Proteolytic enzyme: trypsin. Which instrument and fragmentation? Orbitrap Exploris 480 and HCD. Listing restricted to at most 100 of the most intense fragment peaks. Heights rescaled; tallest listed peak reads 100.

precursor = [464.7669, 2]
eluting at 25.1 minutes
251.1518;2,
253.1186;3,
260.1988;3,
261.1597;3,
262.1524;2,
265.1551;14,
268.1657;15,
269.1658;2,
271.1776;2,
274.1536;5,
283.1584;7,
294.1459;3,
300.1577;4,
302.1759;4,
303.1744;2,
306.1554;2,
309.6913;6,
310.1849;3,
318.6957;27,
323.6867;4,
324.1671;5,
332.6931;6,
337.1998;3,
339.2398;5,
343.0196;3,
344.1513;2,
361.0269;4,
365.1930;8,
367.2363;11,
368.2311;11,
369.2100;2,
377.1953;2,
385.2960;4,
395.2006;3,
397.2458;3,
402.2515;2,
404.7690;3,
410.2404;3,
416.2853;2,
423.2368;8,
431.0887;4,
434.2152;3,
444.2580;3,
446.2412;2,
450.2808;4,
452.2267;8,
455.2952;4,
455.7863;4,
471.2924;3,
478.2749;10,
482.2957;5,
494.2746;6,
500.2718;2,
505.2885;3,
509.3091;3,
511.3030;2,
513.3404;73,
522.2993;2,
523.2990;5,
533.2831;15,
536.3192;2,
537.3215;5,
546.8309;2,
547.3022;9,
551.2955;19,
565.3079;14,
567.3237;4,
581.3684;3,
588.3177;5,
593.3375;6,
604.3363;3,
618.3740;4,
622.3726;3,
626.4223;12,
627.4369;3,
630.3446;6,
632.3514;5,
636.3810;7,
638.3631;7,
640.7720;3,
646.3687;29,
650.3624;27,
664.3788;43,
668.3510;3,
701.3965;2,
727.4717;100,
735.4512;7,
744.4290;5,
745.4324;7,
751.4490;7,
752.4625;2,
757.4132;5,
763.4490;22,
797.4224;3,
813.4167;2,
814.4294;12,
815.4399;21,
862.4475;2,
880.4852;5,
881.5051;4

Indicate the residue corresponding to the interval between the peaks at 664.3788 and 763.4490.
The gap is 99.0702, which matches valine (V), residue mass 99.0684.

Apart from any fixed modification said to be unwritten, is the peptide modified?
No.

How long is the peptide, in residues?
Its length is 9 residues.

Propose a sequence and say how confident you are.
IGAVHSVVF - almost certain, 98%

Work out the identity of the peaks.
  265.1551 y2+
  274.1536 b6-H2O++
  283.1584 b6++
  306.1554 int VHS-H2O
  323.6867 b7-H2O++
  324.1671 int VHS
  332.6931 b7++
  365.1930 int GAVH
  423.2368 int VHSV
  450.2808 a5+
  478.2749 b5+
  547.3022 b6-H2O+
  565.3079 b6+
  588.3177 y5+
  636.3810 a7+
  646.3687 b7-H2O+
  664.3788 b7+
  735.4512 a8+
  745.4324 b8-H2O+
  763.4490 b8+
  797.4224 y8-H2O+
  815.4399 y8+

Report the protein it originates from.
Acetyl-coenzyme A synthetase (acsA, Q1D984), residues 170 to 178.

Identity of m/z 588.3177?
m/z 588.3177 is y5+: the last 5 residues (HSVVF), charge 1+.